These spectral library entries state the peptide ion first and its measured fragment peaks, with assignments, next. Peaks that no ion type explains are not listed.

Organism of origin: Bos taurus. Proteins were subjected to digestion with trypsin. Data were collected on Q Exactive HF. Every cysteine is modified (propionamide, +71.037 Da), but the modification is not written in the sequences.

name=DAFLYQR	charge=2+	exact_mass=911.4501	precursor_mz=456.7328
M/Z,Abundance (%),annotation
84.04,7,immonium Q-17
86.10,100,immonium L/I
88.04,5,a1
101.07,10,immonium Q
112.09,2,immonium R-17
120.08,43,immonium F
136.08,11,immonium Y
159.08,13,a2
175.12,15,y1
187.07,6,b2
303.18,2,y2
334.14,4,b3
466.24,17,y3
579.32,11,y4
726.39,6,y5
Posterior probability: 98%

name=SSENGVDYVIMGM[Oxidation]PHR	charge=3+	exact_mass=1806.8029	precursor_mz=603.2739
M/Z,Abundance (%),annotation
136.08,56,immonium Y
147.08,49,a2
157.06,26,b2-18
158.09,8,y1-17
175.07,27,b2
175.12,66,y1
271.14,9,internal NGV
272.12,22,internal GVD
286.10,23,b3-18
372.67,15,y6^2
378.17,21,internal VDY
386.16,8,internal NGVD
409.23,52,y3
429.21,8,y7^2
435.19,10,internal GVDY
478.75,9,y8^2
479.25,9,y8^2 13C
556.26,11,y4
613.29,91,y5
680.33,58,y6-64
689.27,11,b7
744.33,100,y6
752.87,10,y13^2
793.41,55,y7-64
852.34,7,b8
857.41,90,y7
956.48,31,y8
1119.54,9,y9
1170.57,15,y10-64
1234.57,11,y10
Posterior probability: 99%